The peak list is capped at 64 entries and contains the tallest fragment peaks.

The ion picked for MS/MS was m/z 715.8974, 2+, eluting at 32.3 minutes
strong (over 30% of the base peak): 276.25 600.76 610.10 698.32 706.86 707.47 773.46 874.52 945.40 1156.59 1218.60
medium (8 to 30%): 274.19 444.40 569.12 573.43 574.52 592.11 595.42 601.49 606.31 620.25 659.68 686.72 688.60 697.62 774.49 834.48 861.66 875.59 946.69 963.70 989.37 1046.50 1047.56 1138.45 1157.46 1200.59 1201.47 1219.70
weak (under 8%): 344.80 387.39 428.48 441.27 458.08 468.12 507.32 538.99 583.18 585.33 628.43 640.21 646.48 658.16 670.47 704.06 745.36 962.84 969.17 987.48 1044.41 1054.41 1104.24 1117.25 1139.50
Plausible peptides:
- IVN[Deamidated]GTATSLEGIVR (prob. 90%)
Modified residues: deamidation on N3; Molecular formula: C61H107N17O22; Monoisotopic mass: 1429.7777 Da; Mass error: +1.8 ppm; Explained intensity: 52%; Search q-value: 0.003; Measured neutral mass: 1429.780 Da
Fragment annotation: 274.19: y(2), 444.40: y(4), 468.12: b(5)-H2O, 573.43: y(5), 574.52: y(5) isotope, 610.10: y(12)^2, 640.21: b(7)-H2O, 658.16: b(7), 659.68: y(13)^2, 706.86: precursor-H2O^2, 745.36: b(8), 773.46: y(7), 774.49: y(7) isotope, 874.52: y(8), 875.59: y(8) isotope, 945.40: y(9), 987.48: b(10), 1044.41: b(11), 1046.50: y(10), 1047.56: y(10) isotope, 1200.59: y(12)-H2O, 1218.60: y(12), 1219.70: y(12) isotope

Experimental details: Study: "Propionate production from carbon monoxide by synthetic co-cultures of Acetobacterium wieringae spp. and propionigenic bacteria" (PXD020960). Species in the dataset: Acetobacterium wieringae and Anaerotignum neopropionicum DSM 3847. Cell pellets lysed in SDS buffer with sonication; 60 µg protein run shortly on SDS-PAGE, lane cut into four slices, reduced, alkylated, in-gel trypsin digested, C18 cleanup; nanoLC C18 reversed phase, LTQ-Orbitrap XL positive mode, data-dependent CID MS/MS, label-free quantitation. Conditions of this sample: strain: Acetobacterium wieringae strain JM + Anaerotignum neopropionicum DSM 3847; material: cell pellet; treatment: carbon monoxide with 20 mM acetate; medium: basal medium with 1 mM formate, 0.1 g/L yeast extract, 20 mM acetate, CO/N2/CO2 (50:30:20) headspace; time: day 15; extract: SDS lysate, in-gel trypsin digest; fraction: gel slice 1. Protease for the digest: trypsin. The fragmentation method was CID. The fragment scans are low resolution (about ±0.5 m/z).